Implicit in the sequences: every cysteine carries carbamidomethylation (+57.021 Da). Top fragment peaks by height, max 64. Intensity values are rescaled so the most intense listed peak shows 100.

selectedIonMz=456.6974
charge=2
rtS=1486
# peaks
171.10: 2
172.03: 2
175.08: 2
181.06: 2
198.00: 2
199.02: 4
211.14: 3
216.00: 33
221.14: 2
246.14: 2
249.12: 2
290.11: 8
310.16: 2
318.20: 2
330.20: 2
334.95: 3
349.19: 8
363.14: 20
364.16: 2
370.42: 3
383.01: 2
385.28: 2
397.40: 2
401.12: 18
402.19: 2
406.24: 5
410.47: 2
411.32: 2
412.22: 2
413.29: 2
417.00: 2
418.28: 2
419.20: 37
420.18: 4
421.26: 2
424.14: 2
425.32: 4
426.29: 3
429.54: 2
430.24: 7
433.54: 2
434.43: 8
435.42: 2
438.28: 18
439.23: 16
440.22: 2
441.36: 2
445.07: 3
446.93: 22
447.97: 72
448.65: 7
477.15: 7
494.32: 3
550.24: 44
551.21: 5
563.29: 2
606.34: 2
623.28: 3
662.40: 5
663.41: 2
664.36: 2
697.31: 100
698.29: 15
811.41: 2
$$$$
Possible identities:
* TNFMEDR	0.99
Calculated mass: 911.3807 Da | Error: -0.5 ppm | Explained intensity: 71% | Cleavages seen: 6 of 6 | Peptide ends: one end was not made by the enzyme | Order not fixed by the main ion series: none
Marked peaks: 175.08 = y1, 290.11 = y2, 419.20 = y3, 550.24 = y4, 697.31 = y5, 349.19 = y5^2, 811.41 = y6, 406.24 = y6^2, 216.00 = b2, 363.14 = b3, 494.32 = b4, 623.28 = b5, 401.12 = y3-H2O, 199.02 = b2-NH3, 477.15 = b4-NH3, 447.97 = parent-H2O^2, 364.16 = b3 iso1, 420.18 = y3 iso1, 551.21 = y4 iso1, 698.29 = y5 iso1

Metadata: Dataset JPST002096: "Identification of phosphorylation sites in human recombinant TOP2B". The sample under study is from Homo sapiens. Conditions of this sample: strain: HEK293 (protein source); material: recombinant deubiquitinated TOP2B protein, gel band; method: nano C18 LC-MS/MS, LTQ-Orbitrap Velos Pro, CID top-10. Digestion enzyme: trypsin. The experiment used CID for fragmentation. Fragment tolerance: 0.5 m/z.